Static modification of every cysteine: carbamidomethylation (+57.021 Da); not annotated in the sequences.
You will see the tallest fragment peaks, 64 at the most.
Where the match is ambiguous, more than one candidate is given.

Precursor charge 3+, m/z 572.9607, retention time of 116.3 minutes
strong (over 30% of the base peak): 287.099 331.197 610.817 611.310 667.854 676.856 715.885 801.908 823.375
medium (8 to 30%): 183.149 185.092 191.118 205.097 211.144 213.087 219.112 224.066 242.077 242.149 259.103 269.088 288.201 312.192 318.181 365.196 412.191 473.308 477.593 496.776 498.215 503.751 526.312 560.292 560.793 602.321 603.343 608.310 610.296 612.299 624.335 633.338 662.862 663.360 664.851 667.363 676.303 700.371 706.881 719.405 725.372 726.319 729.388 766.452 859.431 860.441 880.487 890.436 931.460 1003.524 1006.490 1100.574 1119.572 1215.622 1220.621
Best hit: NGN(+0.98)PITIFQERDPSK
Assignment confidence: medium
Alternatives: N(+0.98)GNPITIFQERDPSK (very low)
Too few site-determining ions to place the modification firmly.
Protein: Glyceraldehyde-3-phosphate dehydrogenase (GAPDH, P04406)
Position in protein: 70-84
Measured neutral mass: 1715.860 Da
Peak assignments, taking the likeliest candidate: 259.10 a3, 269.09 b3-H2O, 287.10 b3, 312.19 internal PIT, 331.20 y3, 477.59 y12+++, 503.75 y8++, 560.29 y9++, 560.79 y9++ isotope, 602.32 y5, 610.82 y10++, 667.36 y11++, 706.88 y12-H2O++, 715.89 y12++, 801.91 y14++, 859.43 y7, 1006.49 y8, 1119.57 y9, 1220.62 y10

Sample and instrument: Organism of origin: Homo sapiens. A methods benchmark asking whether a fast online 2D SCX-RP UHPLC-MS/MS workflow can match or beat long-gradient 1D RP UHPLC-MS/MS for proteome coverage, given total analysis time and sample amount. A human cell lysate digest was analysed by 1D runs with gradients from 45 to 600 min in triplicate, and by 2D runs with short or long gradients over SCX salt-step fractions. Sample details: material: cell lysate tryptic digest; method: 1D RP UHPLC-MS/MS, 240 min gradient. The experiment used HCD for fragmentation.